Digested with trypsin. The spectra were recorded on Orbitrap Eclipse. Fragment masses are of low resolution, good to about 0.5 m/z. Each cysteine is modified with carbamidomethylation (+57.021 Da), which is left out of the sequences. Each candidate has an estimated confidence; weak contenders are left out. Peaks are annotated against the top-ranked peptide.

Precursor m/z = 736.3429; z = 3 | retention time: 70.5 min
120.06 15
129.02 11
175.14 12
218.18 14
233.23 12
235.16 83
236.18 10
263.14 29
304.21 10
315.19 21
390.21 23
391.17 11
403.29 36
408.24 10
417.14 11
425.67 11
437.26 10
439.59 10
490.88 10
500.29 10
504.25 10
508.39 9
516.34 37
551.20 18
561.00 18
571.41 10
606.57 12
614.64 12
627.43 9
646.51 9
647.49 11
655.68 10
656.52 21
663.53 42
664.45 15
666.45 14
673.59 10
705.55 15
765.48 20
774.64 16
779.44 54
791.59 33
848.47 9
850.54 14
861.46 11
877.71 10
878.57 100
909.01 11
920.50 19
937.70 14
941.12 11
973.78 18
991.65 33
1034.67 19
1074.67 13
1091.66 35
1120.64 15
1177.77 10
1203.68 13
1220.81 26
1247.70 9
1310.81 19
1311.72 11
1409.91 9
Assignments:
* 218.18 = y(2)
* 315.19 = y(3)
* 500.29 = y(5)
* 647.49 = y(6)
* 1310.81 = y(12)
* 705.55 = y(13)++
* 909.01 = y(16)++
* 937.70 = y(17)++
* 263.14 = b(2)
* 848.47 = y(8)-NH3
* 235.16 = a(2)
* 120.06 = imm(F)
* 1311.72 = y(12) isotope
Hits:
- DFAGPYFVSEDNM(+15.99)AFGKPAK | 90%
PTMs: oxidation on M13
Calculated mass: 2206.0041 Da
Precursor error: +1.3 ppm
Matched intensity: 22%
Bonds covered: 9 of 19
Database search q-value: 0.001